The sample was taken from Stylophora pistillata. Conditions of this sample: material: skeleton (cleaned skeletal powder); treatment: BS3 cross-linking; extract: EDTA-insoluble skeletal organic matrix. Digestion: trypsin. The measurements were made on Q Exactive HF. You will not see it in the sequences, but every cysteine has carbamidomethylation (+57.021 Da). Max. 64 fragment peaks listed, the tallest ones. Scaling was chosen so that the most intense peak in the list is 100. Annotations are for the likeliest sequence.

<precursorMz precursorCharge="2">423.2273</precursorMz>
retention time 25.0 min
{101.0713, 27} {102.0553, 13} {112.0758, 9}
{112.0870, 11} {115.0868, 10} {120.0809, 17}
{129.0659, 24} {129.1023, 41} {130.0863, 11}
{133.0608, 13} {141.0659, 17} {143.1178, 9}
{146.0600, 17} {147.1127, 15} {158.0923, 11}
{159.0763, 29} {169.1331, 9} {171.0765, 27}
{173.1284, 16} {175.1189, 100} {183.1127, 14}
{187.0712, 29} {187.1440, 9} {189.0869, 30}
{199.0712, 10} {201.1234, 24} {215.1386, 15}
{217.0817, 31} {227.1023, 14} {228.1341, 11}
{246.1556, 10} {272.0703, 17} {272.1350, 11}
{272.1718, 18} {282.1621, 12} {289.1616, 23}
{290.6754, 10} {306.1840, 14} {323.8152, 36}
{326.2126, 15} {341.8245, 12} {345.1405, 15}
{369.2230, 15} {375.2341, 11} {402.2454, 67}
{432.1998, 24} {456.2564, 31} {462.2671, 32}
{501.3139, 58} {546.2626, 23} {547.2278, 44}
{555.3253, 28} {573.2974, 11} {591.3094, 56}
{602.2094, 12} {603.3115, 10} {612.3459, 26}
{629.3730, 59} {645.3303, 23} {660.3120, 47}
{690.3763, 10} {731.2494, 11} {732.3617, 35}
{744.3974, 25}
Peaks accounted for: y1+ = 175.1189 | y2+ = 289.1616 | y3+ = 402.2454 | y4+ = 501.3139 | y5+ = 629.3730 | y6+ = 744.3974 | b2+ = 217.0817 | b3+ = 345.1405 | y1-NH3+ = 158.0923 | y2-NH3+ = 272.1350 | y5-NH3+ = 612.3459 | b2-H2O+ = 199.0712 | a2+ = 189.0869 | Q immonium = 101.0713 | R-NH3 immonium = 112.0870
Likeliest peptide: TN(deam)QVLNR
How sure: 99%
Modifications: deamidation on N2 | Theoretical neutral mass: 844.4403 Da | Explained intensity: 34% | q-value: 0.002 | Precursor neutral mass: 844.440 Da | Residues whose order the peaks leave open: none